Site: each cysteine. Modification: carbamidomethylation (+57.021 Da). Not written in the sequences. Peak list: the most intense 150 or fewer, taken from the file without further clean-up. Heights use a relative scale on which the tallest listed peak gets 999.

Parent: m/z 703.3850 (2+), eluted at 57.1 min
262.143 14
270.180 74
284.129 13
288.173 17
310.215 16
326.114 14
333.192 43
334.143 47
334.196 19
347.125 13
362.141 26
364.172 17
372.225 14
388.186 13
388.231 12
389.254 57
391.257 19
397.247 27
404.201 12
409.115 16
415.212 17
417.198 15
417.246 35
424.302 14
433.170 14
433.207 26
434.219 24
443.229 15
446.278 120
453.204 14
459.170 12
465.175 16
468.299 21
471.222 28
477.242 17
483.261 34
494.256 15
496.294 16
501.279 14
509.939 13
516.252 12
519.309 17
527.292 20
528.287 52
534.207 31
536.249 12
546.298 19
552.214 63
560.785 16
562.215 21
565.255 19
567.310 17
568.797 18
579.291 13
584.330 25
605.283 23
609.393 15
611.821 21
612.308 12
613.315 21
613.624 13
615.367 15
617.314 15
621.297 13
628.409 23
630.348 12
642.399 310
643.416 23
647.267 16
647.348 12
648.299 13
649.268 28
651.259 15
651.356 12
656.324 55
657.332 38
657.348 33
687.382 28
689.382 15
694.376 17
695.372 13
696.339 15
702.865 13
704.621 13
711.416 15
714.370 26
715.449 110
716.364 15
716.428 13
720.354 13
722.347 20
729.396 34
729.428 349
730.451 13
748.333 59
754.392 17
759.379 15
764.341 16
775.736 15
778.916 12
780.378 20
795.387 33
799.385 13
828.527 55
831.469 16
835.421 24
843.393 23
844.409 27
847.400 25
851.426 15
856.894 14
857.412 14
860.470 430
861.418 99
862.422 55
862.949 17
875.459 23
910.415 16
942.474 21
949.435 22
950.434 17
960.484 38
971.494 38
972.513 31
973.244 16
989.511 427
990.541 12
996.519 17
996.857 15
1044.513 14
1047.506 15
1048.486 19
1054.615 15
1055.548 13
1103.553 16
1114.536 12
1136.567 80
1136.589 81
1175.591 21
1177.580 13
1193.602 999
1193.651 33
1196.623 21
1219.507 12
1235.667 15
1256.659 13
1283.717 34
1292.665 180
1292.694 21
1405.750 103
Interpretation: IVGFEMSPVLWK [99%]
Monoisotopic mass: 1404.7475 Da
Intensity explained: 60%
Source protein: DNA topoisomerase 1 (topA, A0A3M7TDF8)
Order not shown by the fragments: W11-K12
Labelled peaks: 270.180 -> b3; 310.215 -> PVL internal; 333.192 -> y2; 334.196 -> y2 isotope; 389.254 -> a4; 397.247 -> SPVL internal; 417.246 -> b4; 433.207 -> VGFE internal; 446.278 -> y3; 496.294 -> PVLW internal; 528.287 -> b5-H2O; 546.298 -> b5; 568.797 -> y9++; 642.399 -> y5; 694.376 -> parent-H2O++; 711.416 -> y6-H2O; 729.428 -> y6; 843.393 -> b8-H2O; 860.470 -> y7; 861.418 -> b8; 862.422 -> b8 isotope; 942.474 -> b9-H2O; 960.484 -> b9; 971.494 -> y8-H2O; 989.511 -> y8; 1055.548 -> b10-H2O; 1136.589 -> y9; 1175.591 -> y10-H2O; 1193.602 -> y10; 1292.665 -> y11; 1405.750 -> parent

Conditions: The sample was sourced from Chryseobacterium nematophagum. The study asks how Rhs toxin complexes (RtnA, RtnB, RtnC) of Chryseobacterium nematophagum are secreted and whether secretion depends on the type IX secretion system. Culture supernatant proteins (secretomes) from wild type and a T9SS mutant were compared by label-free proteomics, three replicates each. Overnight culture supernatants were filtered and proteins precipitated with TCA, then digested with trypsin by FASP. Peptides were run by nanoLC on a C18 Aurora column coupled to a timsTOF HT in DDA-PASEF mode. Sample details: material: culture supernatant (secreted proteins); time: overnight culture; extract: TCA precipitation. The proteins underwent trypsin digestion. What were the spectra measured on? timsTOF HT.